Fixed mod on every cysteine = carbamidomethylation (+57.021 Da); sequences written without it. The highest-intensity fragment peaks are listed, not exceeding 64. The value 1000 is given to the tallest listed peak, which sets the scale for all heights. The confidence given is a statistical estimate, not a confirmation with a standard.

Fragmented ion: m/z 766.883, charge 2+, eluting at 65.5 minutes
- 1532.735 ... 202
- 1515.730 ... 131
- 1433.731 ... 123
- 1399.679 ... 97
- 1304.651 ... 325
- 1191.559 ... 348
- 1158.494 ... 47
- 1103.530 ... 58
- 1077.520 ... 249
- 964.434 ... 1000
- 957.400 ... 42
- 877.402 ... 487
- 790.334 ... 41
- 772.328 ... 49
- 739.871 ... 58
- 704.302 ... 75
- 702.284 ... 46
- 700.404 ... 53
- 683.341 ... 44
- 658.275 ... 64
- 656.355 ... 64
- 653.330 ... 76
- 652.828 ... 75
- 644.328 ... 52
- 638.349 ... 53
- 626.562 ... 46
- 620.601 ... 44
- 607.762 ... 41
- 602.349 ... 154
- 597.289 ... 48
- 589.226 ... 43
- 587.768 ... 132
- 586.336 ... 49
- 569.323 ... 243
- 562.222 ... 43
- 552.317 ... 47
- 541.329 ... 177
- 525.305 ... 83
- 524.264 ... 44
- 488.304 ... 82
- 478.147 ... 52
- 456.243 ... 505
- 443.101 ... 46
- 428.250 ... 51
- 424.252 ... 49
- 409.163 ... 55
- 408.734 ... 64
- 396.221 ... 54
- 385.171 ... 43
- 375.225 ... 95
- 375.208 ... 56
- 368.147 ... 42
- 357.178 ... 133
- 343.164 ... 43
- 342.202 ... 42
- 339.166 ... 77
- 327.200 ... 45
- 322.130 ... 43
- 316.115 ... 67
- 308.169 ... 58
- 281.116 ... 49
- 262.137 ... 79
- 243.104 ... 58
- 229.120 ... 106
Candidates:
* VELNISCDNLLDK (99%)
Modified residues: only the fixed ones
Calculated monoisotopic mass: 1531.7552 Da
Matched intensity: 65%
Bonds covered: 9 of 12
Protein: Copine-3 (CPNE3, A5PJY9)
Protein's organism: Bos taurus
Residues the ladder does not order: V1-E2, C7-D8, D12-K13
Peak assignments: b2 (229.120) | y2 (262.137) | ELN-H2O internal (339.166) | b3 (342.202) | ELN internal (357.178) | y3 (375.225) | a4 (428.250) | b4 (456.243) | y4 (488.304) | a5 (541.329) | b5 (569.323) | y10-NH3++ (587.768) | y5 (602.349) | b6-H2O (638.349) | y11++ (652.828) | y11++ isotope (653.330) | b6 (656.355) | y7 (877.402) | y8 (964.434) | y9 (1077.520) | y10 (1191.559) | y11 (1304.651)

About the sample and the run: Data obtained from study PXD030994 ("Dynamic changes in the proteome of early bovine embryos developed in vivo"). The specimen is from Bos taurus. Digestion of the proteins employed trypsin. The experiment used timsTOF Pro as its mass spectrometer.